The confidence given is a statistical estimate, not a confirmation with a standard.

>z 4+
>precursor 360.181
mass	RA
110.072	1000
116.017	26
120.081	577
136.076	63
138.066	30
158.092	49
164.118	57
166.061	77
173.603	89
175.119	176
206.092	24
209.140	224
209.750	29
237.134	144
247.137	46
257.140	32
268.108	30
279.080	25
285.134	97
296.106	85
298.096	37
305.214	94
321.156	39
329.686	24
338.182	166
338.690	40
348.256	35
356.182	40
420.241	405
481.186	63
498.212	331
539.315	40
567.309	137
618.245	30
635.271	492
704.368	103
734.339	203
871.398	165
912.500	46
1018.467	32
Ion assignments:
ion	m/z
y1 +R	175.119
y2 +Y	338.182
y3 +C[+57.0215]	498.212
y4 +H	635.271
y5 +V	734.339
y6 +H	871.398
y7 +F	1018.467
b1 +[+304.2071]-D	420.241
b2 +F	567.309
b3 +H	704.368
y1-NH3	158.092
y2-NH3	321.156
y3-NH3	481.186
y4-NH3	618.245
a2	539.315
int(HV-CO)	209.140
int(HV)	237.134
int(FH-CO)	257.140
int(FH)	285.134
int(HC[+57.0215])	298.096
Imm-H	110.072
Imm-F	120.081
Imm-Y	136.076
whole tag	305.214
Call: [+304.2071]-DFHVHC[+57.0215]YR
Conf.: 99%
Also possible: none close
PTMs: a TMTpro tag on the N-terminus and carbamidomethylation on C6
Formula: C58[13C]7H93N17[15N]2O16S
Cleavages seen: 7 of 7
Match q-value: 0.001
Protein: Lipoma-preferred partner (LPP, A0A9F5IGW1)
Residues: 542-549
Taxon: Python bivittatus

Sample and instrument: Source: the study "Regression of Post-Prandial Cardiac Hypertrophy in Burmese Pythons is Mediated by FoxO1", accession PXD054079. In terms of species, the sample is from Python bivittatus. Protease for the digest: trypsin. Instrument | Q Exactive HF-X. These are deconvoluted peaks, so an ion of higher charge, the precursor included, can appear at its 1+ m/z.